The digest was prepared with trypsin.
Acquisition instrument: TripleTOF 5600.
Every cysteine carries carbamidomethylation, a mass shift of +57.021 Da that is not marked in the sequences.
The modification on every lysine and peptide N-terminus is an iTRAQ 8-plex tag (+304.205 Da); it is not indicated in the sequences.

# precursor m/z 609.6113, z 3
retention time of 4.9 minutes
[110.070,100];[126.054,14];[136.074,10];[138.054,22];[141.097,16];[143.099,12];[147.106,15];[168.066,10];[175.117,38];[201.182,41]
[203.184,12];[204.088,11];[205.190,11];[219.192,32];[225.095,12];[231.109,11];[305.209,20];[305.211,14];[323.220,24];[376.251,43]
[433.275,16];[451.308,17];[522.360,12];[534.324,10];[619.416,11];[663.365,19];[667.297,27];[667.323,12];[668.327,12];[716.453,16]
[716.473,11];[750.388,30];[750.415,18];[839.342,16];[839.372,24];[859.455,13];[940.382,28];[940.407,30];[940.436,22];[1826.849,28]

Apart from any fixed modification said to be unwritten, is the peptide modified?
No.

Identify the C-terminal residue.
Arginine [R].

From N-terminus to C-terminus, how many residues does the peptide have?
Length: 14 residues.

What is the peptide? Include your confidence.
  AGTESHTGDTEFDR	probable, 90%

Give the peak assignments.
H immonium 110.070
y1 175.117
b1 376.251
b2 433.275
b3 534.324
b4 663.365
y5 667.297
b5 750.388
y7 839.342
y8 940.407
parent 1826.849

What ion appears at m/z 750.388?
The signal at m/z 750.388 is annotated b5: the first 5 residues (AGTES), charge 1+.

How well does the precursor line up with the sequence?
The computed m/z is 609.6201; the error is therefore -14.5 ppm.